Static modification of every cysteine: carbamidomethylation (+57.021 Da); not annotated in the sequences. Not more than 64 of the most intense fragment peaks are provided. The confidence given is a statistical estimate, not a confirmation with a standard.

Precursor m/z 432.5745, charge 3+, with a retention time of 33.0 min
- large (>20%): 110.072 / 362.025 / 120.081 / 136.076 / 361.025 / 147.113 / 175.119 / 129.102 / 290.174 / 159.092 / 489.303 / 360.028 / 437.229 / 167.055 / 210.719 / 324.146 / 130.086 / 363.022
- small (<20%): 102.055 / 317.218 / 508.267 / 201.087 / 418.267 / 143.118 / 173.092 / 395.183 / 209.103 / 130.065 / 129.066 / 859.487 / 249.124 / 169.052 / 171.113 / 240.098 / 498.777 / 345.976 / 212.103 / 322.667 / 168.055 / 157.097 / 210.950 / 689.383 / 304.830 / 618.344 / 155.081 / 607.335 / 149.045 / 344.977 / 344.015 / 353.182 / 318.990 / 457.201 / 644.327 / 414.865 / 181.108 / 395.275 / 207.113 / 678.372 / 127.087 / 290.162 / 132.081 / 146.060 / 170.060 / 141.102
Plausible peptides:
#1 LWHAVAEATGLK: 99%
Mods: none
Elemental formula: C60H94N16O16
Calculated monoisotopic mass: 1294.7034 Da
Error: -1.3 ppm
Protein: GMP/IMP nucleotidase YrfG (yrfG, P64636)
Location: 154-165
Protein's organism: Escherichia coli
Residues the ladder does not order: L1-W2, G10-L11
Peaks accounted for:
102.055	imm E
110.072	imm H
129.102	y1-H2O
130.086	y1-NH3
147.113	y1
159.092	imm W
317.218	y3
395.183	WHA internal
418.267	y4
437.229	b3
489.303	y5
498.777	y10²⁺
508.267	b4
607.335	b5
618.344	y6
678.372	b6
689.383	y7
859.487	y9

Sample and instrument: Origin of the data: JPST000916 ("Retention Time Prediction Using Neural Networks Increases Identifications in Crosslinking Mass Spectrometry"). Sample from Escherichia coli. E. coli K-12 lysate SEC-fractionated, crosslinked with DSS, pooled, reduced/alkylated, LysC/trypsin digested, SCX and hSAX fractionated; nano-RP C18 50 cm LC, Q Exactive HF (or Fusion Lumos), top10 stepped-HCD, precursors z=3-6. The sample: strain: K-12 BW25113; material: cell lysate (soluble high molecular weight proteome); treatment: crosslinked with disuccinimidyl suberate; extract: SEC fractions pooled, SCX and hSAX fractionation; fraction: SCX 18, hSAX 10. Enzyme: trypsin.